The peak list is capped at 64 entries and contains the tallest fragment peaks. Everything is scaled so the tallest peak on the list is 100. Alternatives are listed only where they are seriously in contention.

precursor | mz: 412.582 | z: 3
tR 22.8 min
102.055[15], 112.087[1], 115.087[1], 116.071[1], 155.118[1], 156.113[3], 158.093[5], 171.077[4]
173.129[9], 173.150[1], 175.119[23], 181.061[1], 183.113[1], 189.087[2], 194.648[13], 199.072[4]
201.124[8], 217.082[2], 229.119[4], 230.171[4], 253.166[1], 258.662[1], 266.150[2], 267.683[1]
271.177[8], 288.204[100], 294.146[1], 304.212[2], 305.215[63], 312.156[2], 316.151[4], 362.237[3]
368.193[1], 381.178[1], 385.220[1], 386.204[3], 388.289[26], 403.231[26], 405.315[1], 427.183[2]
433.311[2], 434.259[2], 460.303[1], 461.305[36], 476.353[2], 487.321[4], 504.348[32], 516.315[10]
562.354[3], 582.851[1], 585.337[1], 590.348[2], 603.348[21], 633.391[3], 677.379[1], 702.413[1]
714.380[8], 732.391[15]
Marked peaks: y(2) at 288.20 | whole tag at 305.22 | b(2) at 504.35 | y(3) at 403.23 | y(1) at 175.12 | y(5) at 603.35 | Imm-E at 102.06 | y(6) at 732.39 | y(4) at 516.32 | int(SL-28) at 173.13 | y(2)-17 at 271.18 | int(SL) at 201.12 | y(6)-18 at 714.38 | y(1)-17 at 158.09 | b(2)-17 at 487.32 | int(LD) at 229.12 | int(ES-18) at 199.07 | int(SLD) at 316.15 | y(3)-17 at 386.20 | int(K[+304.2071]E) at 562.35 | b(3) at 633.39 | a(2) at 476.35 | int(ES) at 217.08 | int(ES-28) at 189.09 | y(5)-18 at 585.34 | y(3)-18 at 385.22 | y(7)^2 at 582.85 | y(4)^2 at 258.66 | Imm-R-17 at 112.09 | b(4)-18 at 702.41 | int(SL-18) at 183.11
Best candidate: AK[+304.2071]ESLDLR
Confidence: confident, 99%
Modified residues: a TMTpro tag on K2
Formula: C47[13C]7H95N13[15N]2O17
Calculated monoisotopic mass: 1234.7206 Da
Share of listed intensity explained: 76%
Source protein: Troponin I, cardiac muscle (Tnni3, P48787)
Organism: Mus musculus

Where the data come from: Taxonomy: Mus musculus. Sample conditions: material: heart. The protein sample was treated with trypsin for digestion. MS2 spectra: HCD, acquired on Orbitrap Fusion Lumos.